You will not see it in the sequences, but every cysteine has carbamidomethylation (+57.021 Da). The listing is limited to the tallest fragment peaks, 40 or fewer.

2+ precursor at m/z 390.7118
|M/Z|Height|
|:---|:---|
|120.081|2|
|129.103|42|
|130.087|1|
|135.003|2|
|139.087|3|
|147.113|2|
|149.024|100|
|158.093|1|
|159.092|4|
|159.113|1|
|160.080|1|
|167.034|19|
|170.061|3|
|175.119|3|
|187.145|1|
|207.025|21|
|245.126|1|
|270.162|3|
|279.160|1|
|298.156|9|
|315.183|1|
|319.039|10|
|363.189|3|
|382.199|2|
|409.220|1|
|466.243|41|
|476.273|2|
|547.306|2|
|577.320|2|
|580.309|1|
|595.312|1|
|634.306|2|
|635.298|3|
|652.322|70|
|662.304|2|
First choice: KWGFSR
Estimated confidence: 95%
PTMs: none
Monoisotopic mass: 779.4079 Da
Precursor error: +1.5 ppm
Bonds covered: 4 of 5
Organism: Homo sapiens
Measured neutral mass: 779.409 Da
Order not fixed by the main ion series: F4-S5
Marked peaks: 120.081: F immonium, 158.093: y(1)-NH3, 159.092: W immonium, 175.119: y(1), 245.126: y(2)-NH3, 298.156: b(2)-NH3, 315.183: b(2), 382.199: precursor-NH3++, 409.220: y(3), 466.243: y(4), 634.306: y(5)-H2O, 635.298: y(5)-NH3, 652.322: y(5)

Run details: Sample organism: Homo sapiens. enzyme=trypsin. Fragmentation method: HCD.